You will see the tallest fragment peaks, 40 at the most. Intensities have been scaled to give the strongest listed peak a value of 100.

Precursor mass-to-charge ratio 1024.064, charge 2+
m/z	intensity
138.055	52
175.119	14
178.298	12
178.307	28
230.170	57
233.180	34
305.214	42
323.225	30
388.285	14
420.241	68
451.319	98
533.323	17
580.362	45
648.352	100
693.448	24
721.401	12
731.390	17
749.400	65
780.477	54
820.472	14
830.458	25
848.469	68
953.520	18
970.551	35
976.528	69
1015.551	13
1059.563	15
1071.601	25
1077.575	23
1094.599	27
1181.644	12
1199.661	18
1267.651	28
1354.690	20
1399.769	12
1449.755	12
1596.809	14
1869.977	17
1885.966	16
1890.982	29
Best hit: (tmtpro)-DLDTVQTW(kyn)SLEK(tmtpro) [90%]
Theoretical neutral mass: 2046.1130 Da
Share of listed intensity explained: 75%
Protein: Microtubule-actin cross-linking factor 1, isoforms 1/2/3/4 (Macf1, Q9QXZ0)
Protein positions: 966-977
Organism: Mus musculus
Neutral mass: 2046.113 Da
Stretches of unproven order: none
Peak labels: 451.32 is y1 +K(tmtpro) | 580.36 is y2 +E | 693.45 is y3 +L | 780.48 is y4 +S | 970.55 is y5 +W(kyn) | 1071.60 is y6 +T | 1199.66 is y7 +Q | 1399.77 is y9 +TV | 420.24 is b1 +(tmtpro)-D | 533.32 is b2 +L | 648.35 is b3 +D | 749.40 is b4 +T | 848.47 is b5 +V | 976.53 is b6 +Q | 1077.58 is b7 +T | 1267.65 is b8 +W(kyn) | 1354.69 is b9 +S | 1596.81 is b11 +LE | 953.52 is y5-NH3 | 1181.64 is y7-H2O | 731.39 is b4-H2O | 830.46 is b5-H2O | 1059.56 is b7-H2O | 1449.76 is b10-H2O | 721.40 is a4 | 820.47 is a5 | 1015.55 is p-NH3^2 | 305.21 is tag ion

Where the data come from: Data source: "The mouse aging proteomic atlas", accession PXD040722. The sample originates from Mus musculus. Conditions of this sample: strain: C57BL/6J; genotype: wild type; mixed in run: ages 6, 15, 24 and 30 months. Proteolysis was carried out with trypsin. Measurements were performed with Orbitrap Fusion Lumos as the instrument.